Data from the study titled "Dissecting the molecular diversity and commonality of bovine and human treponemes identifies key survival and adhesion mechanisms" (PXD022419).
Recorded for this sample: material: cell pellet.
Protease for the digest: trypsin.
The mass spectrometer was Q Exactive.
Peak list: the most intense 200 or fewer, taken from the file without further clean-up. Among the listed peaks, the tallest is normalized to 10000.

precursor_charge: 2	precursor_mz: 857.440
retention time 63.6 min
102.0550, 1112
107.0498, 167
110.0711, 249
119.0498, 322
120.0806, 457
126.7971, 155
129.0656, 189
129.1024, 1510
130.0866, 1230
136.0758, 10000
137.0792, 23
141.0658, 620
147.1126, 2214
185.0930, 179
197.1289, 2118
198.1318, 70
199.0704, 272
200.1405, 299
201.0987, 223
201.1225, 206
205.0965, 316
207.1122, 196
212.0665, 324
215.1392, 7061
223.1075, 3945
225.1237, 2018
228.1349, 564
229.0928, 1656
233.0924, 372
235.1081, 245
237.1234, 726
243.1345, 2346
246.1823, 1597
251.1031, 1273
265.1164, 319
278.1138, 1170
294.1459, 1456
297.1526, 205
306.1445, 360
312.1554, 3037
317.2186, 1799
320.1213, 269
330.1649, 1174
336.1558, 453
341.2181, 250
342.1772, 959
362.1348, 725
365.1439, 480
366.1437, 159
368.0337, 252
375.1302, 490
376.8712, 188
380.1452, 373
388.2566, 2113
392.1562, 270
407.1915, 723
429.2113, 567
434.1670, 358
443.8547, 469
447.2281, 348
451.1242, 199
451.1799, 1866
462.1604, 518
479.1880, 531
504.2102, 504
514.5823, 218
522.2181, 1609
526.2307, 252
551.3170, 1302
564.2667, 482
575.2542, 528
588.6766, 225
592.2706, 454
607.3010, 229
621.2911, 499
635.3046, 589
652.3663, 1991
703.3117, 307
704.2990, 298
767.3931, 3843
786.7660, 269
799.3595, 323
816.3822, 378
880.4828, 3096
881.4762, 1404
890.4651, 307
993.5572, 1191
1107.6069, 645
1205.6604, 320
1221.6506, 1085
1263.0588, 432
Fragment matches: y1 +K = 147.1126; y2 +V = 246.1823; y3 +A = 317.2186; y4 +A = 388.2566; y5 +Y = 551.3170; y6 +T = 652.3663; y7 +D = 767.3931; y8 +I = 880.4828; y9 +L = 993.5572; y10 +N = 1107.6069; y11 +N = 1221.6506; b2 +EL = 243.1345; b3 +S = 330.1649; y1-H2O = 129.1024; y1-NH3 = 130.0866; b2-H2O = 225.1237; b3-H2O = 312.1554; b6-H2O = 703.3117; b7-H2O = 816.3822; a1 = 102.0550; a2 = 215.1392; NL-CO internal = 200.1405; NN-CO internal = 201.0987; LS internal = 201.1225; YA-CO internal = 207.1122; SY-CO internal = 223.1075; NL internal = 228.1349; NN internal = 229.0928; SY-H2O internal = 233.0924; YA internal = 235.1081; TY-CO internal = 237.1234; SY internal = 251.1031; TY internal = 265.1164; YN internal = 278.1138; YAA internal = 306.1445; TYA internal = 336.1558; NLI internal = 341.2181; NNL internal = 342.1772; DTY-H2O internal = 362.1348; SYN internal = 365.1439; DTY internal = 380.1452; YNN internal = 392.1562; TYAA internal = 407.1915; DTYA internal = 451.1799; SYNN internal = 479.1880; Y immonium = 136.0758; Y immonium M+1 = 137.0792; SYN internal M+1 = 366.1437
Putative peptide: ELSYNNLIDTYAAVK
Assignment confidence: 99%
Mods: none
From protein: Bifunctional purine biosynthesis protein PurH (purH, A0A0B7GX43)
Position in protein: 244-258
Measured neutral mass: 1712.865 Da
Order taken from the database: E1-L2